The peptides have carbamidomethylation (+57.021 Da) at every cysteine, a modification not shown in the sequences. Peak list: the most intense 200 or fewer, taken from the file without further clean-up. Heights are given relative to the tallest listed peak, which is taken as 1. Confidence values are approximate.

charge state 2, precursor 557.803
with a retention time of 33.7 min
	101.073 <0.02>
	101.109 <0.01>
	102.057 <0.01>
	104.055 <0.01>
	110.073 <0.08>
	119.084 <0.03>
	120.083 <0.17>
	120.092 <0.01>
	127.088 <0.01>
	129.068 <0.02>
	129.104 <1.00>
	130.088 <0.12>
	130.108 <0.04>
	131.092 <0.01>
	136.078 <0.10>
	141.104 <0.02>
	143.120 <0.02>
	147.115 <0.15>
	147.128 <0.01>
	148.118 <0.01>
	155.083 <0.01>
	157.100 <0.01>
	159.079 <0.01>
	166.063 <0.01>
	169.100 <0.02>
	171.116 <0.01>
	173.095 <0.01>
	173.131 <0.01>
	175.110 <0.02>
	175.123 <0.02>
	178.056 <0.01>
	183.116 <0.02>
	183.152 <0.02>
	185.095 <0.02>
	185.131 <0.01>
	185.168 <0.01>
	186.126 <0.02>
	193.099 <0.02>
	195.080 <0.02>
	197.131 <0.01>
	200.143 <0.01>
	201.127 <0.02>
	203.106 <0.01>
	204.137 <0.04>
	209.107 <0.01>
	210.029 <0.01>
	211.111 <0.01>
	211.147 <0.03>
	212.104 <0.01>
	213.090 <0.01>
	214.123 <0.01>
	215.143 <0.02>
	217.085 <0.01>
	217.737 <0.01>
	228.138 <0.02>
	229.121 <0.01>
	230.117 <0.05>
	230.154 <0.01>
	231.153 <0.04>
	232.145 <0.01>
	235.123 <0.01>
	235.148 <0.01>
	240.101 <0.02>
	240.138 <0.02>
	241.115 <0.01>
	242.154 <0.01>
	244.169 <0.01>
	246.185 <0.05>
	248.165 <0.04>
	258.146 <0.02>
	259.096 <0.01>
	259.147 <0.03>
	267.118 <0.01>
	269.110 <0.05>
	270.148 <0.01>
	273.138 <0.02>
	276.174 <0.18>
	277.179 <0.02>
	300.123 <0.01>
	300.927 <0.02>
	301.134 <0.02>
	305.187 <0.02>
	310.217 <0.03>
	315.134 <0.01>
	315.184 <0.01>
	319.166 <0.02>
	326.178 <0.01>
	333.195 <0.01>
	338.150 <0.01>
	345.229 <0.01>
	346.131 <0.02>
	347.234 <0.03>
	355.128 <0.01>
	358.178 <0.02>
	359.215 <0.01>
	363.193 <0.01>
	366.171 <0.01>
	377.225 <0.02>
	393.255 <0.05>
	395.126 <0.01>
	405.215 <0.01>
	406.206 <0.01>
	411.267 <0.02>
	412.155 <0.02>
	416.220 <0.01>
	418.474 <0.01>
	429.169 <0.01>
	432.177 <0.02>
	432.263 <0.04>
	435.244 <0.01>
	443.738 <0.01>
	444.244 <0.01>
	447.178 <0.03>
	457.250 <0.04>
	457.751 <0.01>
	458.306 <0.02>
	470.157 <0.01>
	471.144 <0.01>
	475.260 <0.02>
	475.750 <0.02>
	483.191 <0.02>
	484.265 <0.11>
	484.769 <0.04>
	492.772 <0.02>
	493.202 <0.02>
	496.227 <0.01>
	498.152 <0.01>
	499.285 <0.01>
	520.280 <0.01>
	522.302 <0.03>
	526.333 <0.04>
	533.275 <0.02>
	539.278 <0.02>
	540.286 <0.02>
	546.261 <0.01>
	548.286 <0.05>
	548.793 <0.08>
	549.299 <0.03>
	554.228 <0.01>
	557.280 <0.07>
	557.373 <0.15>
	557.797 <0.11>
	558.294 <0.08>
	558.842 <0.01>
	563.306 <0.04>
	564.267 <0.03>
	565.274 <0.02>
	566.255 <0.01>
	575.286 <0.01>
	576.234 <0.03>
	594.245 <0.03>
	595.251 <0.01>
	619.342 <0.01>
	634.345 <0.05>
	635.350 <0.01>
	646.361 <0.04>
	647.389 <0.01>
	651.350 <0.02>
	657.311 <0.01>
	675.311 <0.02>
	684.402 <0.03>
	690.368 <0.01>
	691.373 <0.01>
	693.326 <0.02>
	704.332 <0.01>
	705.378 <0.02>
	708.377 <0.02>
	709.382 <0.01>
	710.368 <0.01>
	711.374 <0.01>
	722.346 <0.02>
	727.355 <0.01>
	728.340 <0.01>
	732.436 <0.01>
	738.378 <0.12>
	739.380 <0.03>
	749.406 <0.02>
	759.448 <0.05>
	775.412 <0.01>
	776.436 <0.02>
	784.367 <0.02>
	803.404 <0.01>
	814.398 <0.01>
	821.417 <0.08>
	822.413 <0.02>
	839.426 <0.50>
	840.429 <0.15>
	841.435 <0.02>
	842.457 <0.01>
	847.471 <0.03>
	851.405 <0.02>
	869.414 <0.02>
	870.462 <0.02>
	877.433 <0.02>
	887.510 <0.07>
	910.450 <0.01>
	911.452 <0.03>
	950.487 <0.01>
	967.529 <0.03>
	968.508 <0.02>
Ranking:
* FKTSEEFVK: 0.99
Modified residues: none; Chemical formula: C52H79N11O16; Calculated monoisotopic mass: 1113.5706 Da; Intensity explained: 54%; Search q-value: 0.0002; Source protein: endopeptidase La (BTBSAS_30090, A0A1D2LHV6); Position in protein: 160-168; Species: Brochothrix thermosphacta; Neutral mass: 1113.591 Da; Residues whose order the peaks leave open: none
Assignments: imm. K (101.109), imm. E (102.057), imm. F (120.083), y1-H2O (129.104), y1-NH3 (130.088), y1-H2O 13C (130.108), y1-NH3 13C (131.092), y1 (147.115), y1 13C (148.118), y2 (246.185), b2-NH3 (259.147), b2 (276.174), b2 13C (277.179), y5 2+ (326.178), int(SEE) (346.131), b3-H2O (359.215), b3 (377.225), y3 (393.255), int(TSEE) (447.178), y8-H2O 2+ (475.260), y8-NH3 2+ (475.750), y8 2+ (484.265), y8 2+ 13C (484.769), int(SEEF) (493.202), y4 (522.302), p-H2O 2+ (548.793), p-H2O 2+ 13C (549.299), p 2+ (557.797), p 2+ 13C (558.294), b5-H2O (575.286), y5 (651.350), b6-H2O (704.332), b6 (722.346), y6 (738.378), y6 13C (739.380), y7-H2O (821.417), y7-H2O 13C (822.413), y7 (839.426), y7 13C (840.429), y7 13C2 (841.435), b7-H2O (851.405), b7 (869.414), y8 (967.529)

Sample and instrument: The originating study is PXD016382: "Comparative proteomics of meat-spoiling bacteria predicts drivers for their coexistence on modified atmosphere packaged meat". Sample conditions: material: bacterial cells; medium: meat simulation medium; time: exponential growth phase. The sample was digested using trypsin. How were the spectra acquired? On Q Exactive HF-X, using HCD.